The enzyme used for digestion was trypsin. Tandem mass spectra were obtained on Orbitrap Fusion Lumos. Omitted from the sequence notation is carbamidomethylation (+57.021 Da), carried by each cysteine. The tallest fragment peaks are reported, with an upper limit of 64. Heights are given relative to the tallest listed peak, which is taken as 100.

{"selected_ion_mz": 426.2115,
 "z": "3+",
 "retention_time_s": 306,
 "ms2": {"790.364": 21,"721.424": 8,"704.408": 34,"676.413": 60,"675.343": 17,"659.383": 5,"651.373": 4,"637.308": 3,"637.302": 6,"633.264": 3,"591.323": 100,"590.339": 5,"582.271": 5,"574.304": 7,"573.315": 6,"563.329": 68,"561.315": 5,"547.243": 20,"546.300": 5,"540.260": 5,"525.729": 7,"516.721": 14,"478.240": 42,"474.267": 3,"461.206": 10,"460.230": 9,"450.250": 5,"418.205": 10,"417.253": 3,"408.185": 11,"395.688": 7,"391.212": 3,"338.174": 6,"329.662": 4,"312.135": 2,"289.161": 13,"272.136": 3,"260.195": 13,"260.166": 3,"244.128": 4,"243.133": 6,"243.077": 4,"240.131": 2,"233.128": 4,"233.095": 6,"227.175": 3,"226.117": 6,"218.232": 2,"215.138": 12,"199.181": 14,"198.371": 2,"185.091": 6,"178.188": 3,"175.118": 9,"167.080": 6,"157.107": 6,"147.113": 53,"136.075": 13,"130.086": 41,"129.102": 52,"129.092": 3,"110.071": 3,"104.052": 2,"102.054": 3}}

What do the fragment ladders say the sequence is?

The precursor at m/z 426.2115, charge 3+, has a neutral mass of 1275.613 Da.

Stepping through the y ions from the C-terminus, beginning from water plus a proton (19.018):
y1 175.118: +156.100 = R
y2 289.161: +114.043 = N
y3 418.205: +129.044 = E
y4 547.243: +129.038 = E
y5 675.343: +128.100 = K
y6 790.364: +115.021 = D
Interval from the last y ion to the full peptide (MH+): 486.26 = a stretch of undetermined residues

So far the sequence reads <gap 486.26>DKEENR, with masses in place of the unread parts.

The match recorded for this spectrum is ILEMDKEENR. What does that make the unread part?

486.26 Da is ILEM, whose residues add up to 486.251.
Peptide mass: 1275.613 Da (calculated).

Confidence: very high, 99%
What each peak is:
- y6, 790.364
- y4, 547.243
- y5, 675.343
- y8-H2O^2, 516.721
- a2, 199.181
- y2, 289.161
- y7^2, 461.206
- y3, 418.205
- y1, 175.118
- y6^2, 395.688
- y8^2, 525.729
- y5^2, 338.174
- y1-H2O, 157.107
- y9^2, 582.271
- y5-NH3^2, 329.662
- b2, 227.175
- y2-NH3, 272.136
- immonium E, 102.054
- immonium M, 104.052